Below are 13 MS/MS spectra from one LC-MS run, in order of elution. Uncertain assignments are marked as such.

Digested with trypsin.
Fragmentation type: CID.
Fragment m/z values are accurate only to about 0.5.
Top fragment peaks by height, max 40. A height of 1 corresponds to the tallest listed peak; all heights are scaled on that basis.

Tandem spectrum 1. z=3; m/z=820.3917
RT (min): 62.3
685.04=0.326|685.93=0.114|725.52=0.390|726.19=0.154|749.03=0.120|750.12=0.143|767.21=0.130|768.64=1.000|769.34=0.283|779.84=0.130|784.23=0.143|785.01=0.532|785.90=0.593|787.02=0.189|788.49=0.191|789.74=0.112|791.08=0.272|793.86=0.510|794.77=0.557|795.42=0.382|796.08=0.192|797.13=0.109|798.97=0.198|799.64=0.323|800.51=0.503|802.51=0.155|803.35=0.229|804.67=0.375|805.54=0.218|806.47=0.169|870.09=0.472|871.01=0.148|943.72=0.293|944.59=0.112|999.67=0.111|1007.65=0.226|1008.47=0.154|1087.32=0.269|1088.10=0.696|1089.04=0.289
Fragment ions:
685.04 → y12^2
725.52 → y18^3
870.09 → y15^2
943.72 → y16^2
1007.65 → y17^2 or b17^2
Proposed peptides: {"VWC[Carbamidomethyl]QFLQEGC[Carbamidomethyl]HPLVTSAVD[Carbamidomethyl]R": "doubtful, 20%", "VWC[Carbamidomethyl]QFLQEGC[Carbamidomethyl]H[Carbamidomethyl]PLVTSAVDR": "doubtful, 10%"}
The doubt is over which residue is modified.

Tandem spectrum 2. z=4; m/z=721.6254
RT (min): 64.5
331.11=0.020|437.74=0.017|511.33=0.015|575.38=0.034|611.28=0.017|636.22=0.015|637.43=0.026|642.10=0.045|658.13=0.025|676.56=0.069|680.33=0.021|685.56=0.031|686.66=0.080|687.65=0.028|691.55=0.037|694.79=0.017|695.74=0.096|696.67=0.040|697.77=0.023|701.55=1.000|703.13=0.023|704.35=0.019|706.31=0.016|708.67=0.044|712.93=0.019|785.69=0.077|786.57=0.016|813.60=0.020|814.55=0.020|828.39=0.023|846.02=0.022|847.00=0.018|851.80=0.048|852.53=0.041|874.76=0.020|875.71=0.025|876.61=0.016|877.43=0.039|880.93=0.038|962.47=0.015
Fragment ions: nothing assigned
Proposed peptides: no reliable match

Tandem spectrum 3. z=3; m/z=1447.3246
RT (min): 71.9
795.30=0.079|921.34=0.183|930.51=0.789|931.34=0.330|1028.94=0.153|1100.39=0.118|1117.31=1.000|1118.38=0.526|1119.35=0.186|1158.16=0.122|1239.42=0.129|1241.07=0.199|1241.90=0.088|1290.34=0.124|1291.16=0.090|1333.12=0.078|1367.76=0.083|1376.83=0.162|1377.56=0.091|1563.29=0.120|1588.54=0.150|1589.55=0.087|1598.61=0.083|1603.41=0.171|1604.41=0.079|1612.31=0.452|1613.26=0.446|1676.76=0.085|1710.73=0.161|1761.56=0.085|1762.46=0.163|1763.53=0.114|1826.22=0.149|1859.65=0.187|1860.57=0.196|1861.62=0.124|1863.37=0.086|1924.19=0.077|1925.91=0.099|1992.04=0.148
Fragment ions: nothing assigned
Proposed peptides: not identified

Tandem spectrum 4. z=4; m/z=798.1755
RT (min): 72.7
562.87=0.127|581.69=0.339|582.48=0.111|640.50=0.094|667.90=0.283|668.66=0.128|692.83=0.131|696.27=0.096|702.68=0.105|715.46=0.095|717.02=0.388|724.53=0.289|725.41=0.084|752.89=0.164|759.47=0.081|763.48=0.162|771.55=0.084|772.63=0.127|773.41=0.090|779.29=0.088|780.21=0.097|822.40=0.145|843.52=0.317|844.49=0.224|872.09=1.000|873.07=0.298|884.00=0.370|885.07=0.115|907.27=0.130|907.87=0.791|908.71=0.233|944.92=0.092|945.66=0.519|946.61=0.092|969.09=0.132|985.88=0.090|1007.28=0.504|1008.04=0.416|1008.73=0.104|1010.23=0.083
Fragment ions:
581.69 → y16^3
667.90 → b14^2
724.53 → b15^2
872.09 → y16^2
884.00 → y25^3
907.87 → y26^3
1007.28 → y29^3
Proposed peptides: {"VADALANAAGHLDDLPGALSALSDLH[Carbamidomethyl]AHKLR": "doubtful, 15%", "VADALANAAGHLDDLPGALSALSDLHAH[Carbamidomethyl]KLR": "doubtful, 15%"}
The doubt is over which residue is modified.

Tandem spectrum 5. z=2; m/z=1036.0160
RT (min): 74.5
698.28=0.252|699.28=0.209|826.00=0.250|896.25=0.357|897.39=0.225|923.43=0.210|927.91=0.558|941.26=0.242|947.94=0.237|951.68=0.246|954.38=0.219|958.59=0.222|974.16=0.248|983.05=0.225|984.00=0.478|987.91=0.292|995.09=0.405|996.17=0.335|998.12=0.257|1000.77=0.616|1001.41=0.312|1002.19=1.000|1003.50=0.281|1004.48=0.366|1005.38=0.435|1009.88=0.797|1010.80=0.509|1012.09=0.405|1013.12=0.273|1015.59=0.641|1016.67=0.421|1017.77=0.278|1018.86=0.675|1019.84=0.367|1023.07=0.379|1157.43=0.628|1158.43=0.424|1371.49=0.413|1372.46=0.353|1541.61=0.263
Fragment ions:
698.28 → y6
923.43 → y9-18
927.91 → y18^2
941.26 → y9
1015.59 → b10
1016.67 → b10 13C
1157.43 → y11
1158.43 → y11 13C
1371.49 → y13
1372.46 → y13 13C
1541.61 → y15
Proposed peptides: {"SEEALGLTITDN[Deamidated]GAGYAFIK": "leaning, 75%"}

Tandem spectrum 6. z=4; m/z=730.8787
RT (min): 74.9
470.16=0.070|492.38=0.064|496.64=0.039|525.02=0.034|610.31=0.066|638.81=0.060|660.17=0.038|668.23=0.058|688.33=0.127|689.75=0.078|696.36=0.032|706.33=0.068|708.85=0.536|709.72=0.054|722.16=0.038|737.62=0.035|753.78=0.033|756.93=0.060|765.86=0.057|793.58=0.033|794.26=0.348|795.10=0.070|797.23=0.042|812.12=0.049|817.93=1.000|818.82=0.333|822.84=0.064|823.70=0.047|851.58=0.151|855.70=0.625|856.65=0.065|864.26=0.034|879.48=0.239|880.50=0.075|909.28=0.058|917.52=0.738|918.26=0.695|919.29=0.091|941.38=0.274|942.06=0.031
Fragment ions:
470.16 → b5
492.38 → y4
696.36 → b14^2
708.85 → y14^2 or y20^3
794.26 → y23^3
817.93 → y24^3
855.70 → y25^3
879.48 → y26^3
917.52 → y27^3
941.38 → y28^3
Proposed peptides: {"VADALANAAGH[Carbamidomethyl]LDDLPGALSALSDLHAHK": "tentative, 40%", "[Carbamidomethyl]-VADALANAAGHLDDLPGALSALSDLHAHK": "doubtful, 15%", "VADALANAAGHLDD[Carbamidomethyl]LPGALSALSDLHAHK": "doubtful, 5%", "VADALANAAGHLD[Carbamidomethyl]DLPGALSALSDLHAHK": "doubtful, 5%"}
The doubt is over which residue is modified.

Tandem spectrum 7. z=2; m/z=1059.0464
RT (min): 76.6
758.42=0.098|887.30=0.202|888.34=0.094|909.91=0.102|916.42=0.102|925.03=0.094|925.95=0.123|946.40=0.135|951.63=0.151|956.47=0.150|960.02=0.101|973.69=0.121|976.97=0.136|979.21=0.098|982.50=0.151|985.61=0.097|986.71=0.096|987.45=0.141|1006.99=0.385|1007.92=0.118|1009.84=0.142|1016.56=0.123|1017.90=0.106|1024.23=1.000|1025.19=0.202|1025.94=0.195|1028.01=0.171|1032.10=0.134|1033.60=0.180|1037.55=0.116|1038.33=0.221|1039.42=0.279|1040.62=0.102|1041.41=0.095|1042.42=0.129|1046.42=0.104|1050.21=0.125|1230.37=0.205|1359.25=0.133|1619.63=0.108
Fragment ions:
758.42 → y7
887.30 → y8
888.34 → y8 13C
1050.21 → parent-18^2
1230.37 → b11
1359.25 → b12
Proposed peptides: {"[Carbamidomethyl]-LGGTIDDC[Carbamidomethyl]ELVEGLVLTQK": "doubtful, 30%"}

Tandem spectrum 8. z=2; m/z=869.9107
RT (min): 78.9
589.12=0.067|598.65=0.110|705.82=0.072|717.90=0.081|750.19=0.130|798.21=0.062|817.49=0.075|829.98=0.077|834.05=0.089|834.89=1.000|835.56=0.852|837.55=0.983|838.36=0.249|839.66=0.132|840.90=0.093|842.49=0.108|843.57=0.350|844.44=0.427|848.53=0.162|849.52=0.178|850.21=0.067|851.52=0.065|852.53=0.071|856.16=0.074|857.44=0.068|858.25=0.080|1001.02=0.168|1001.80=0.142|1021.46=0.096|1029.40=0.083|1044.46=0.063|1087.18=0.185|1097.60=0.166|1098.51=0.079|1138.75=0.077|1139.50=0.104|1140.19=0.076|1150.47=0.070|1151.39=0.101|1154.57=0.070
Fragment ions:
589.12 → b5
858.25 → b8-18
1021.46 → y10
1150.47 → y11
1151.39 → b10
Proposed peptides: {"[Carbamidomethyl]-TSDDIESAFQALAEGK": "doubtful, 35%"}

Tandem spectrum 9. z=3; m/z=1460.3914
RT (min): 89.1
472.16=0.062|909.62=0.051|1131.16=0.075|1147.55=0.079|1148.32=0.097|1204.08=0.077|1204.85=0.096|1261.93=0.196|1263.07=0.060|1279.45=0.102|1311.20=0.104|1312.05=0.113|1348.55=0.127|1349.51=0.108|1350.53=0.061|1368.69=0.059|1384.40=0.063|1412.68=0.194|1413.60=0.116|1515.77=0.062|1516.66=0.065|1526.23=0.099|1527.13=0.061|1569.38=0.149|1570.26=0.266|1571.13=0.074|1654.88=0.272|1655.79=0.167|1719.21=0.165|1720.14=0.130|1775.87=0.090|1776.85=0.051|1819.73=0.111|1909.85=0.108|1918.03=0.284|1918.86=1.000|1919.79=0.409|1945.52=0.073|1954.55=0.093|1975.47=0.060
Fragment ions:
472.16 → y4
909.62 → y15^2
1147.55 → y19^2
1204.08 → y20^2
1261.93 → y21^2
1279.45 → y34^3
1311.20 → y22^2
1348.55 → y11
1349.51 → y11 13C
1368.69 → y23^2
1384.40 → y37^3
1412.68 → y24^2
1516.66 → b28^2
1526.23 → y26^2
1570.26 → y27^2
1654.88 → y29^2
1719.21 → y30^2
1775.87 → y31^2
1819.73 → y32^2
1909.85 → y34-18^2 or y34-17^2
1918.86 → y34^2
1945.52 → b35-18^2
1954.55 → b35^2
1975.47 → y35^2
Proposed peptides: {"TQSNLPTSLEGLSN[Deamidated]LSDVDLSC[Carbamidomethyl]NDLTRVPEC[Carbamidomethyl]LYTLPSLR": "doubtful, 25%", "TQSNLPTSLEGLSNLSDVDLSC[Carbamidomethyl]NDLTRVPEC[Carbamidomethyl]LYTLPSLR selected as M+1": "doubtful, 10%"}

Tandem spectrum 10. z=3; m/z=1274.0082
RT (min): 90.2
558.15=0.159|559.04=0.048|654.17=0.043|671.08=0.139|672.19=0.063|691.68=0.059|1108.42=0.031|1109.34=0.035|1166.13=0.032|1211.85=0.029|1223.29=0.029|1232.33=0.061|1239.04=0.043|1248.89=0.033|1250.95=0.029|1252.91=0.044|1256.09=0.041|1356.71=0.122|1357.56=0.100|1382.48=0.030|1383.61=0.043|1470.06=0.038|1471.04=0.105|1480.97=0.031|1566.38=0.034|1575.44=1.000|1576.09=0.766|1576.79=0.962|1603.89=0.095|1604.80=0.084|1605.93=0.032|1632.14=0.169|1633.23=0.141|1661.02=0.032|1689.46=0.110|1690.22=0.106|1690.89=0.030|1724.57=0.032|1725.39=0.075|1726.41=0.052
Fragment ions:
558.15 → b6
559.04 → b6 13C
671.08 → b7
672.19 → b7 13C
1108.42 → b11
1248.89 → y23^2
1356.71 → y25^2
1566.38 → y29-18^2
1575.44 → y29^2
1632.14 → y30^2
1689.46 → y31^2
1724.57 → b33^2
Proposed peptides: {"[Carbamidomethyl]-VGSAADIPINISETDLSLLTATVVPPSGREEPC[Carbamidomethyl]LLK": "doubtful, 35%"}

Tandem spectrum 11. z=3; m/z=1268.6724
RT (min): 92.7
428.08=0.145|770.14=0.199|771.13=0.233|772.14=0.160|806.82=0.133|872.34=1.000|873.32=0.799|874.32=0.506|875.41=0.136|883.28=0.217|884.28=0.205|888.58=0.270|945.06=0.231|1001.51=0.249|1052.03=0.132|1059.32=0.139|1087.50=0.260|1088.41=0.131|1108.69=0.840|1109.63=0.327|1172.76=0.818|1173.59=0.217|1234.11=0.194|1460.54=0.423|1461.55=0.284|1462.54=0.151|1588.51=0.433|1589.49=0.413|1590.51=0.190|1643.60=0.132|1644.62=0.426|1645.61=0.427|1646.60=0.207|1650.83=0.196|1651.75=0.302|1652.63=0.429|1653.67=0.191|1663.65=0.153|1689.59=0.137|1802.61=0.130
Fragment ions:
428.08 → y4
806.82 → b15^2
872.34 → b8
888.58 → b16^2
945.06 → b17^2
1001.51 → b18^2
1059.32 → b19^2
1087.50 → b10
1088.41 → b10 13C
1108.69 → b20^2
1172.76 → b21^2
1460.54 → y14
1461.55 → y14 13C
1588.51 → y15
1589.49 → y15 13C
1802.61 → y17
Proposed peptides: {"LLIHIPGQSQPSDLLYILDVQPQGGLLC[Trioxidation]STQPSPK": "doubtful, 35%"}

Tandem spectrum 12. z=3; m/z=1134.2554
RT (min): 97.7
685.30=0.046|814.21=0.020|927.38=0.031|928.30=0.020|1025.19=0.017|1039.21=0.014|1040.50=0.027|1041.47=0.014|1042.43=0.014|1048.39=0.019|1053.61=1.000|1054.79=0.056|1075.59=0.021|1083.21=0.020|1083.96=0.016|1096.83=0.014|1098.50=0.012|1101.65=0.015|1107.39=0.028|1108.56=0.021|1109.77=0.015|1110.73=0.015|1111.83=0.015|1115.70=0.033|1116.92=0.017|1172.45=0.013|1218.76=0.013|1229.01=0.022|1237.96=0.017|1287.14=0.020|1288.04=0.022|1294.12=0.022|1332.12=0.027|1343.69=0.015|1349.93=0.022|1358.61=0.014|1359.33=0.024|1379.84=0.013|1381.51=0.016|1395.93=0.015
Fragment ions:
685.30 → y7
927.38 → y9
928.30 → y9 13C
1287.14 → y23^2
1294.12 → b23^2
Proposed peptides: {"EGISQEALHTQMLTAVQEISH[Carbamidomethyl]LIEPLASAAR": "doubtful, 15%", "EGISQEALH[Carbamidomethyl]TQMLTAVQEISHLIEPLASAAR": "doubtful, 10%", "EGISQEALHTQM[Carbamidomethyl]LTAVQEISHLIEPLASAAR": "doubtful, 5%"}
The doubt is over which residue is modified.

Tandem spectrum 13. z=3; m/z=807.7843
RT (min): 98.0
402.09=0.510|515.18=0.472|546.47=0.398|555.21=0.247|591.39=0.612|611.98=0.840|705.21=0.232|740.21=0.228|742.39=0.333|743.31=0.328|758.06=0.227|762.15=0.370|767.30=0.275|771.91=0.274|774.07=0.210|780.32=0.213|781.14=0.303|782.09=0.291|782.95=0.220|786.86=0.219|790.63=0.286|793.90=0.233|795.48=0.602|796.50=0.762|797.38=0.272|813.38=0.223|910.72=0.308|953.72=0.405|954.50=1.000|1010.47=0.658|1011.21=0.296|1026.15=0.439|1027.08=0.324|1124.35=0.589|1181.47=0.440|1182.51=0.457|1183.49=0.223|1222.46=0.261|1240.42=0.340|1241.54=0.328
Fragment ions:
402.09 → y3
515.18 → y4
591.39 → y11^2
705.21 → b13^2
742.39 → y6
813.38 → y7
954.50 → b18^2
1010.47 → b19^2
1026.15 → y19^2
1124.35 → b21^2
1181.47 → y11
1222.46 → b11-18
1240.42 → b11
1241.54 → b11 13C
Proposed peptides: {"[Carbamidomethyl]-LSLPDNDLTTLPASIANLINLR": "doubtful, 35%"}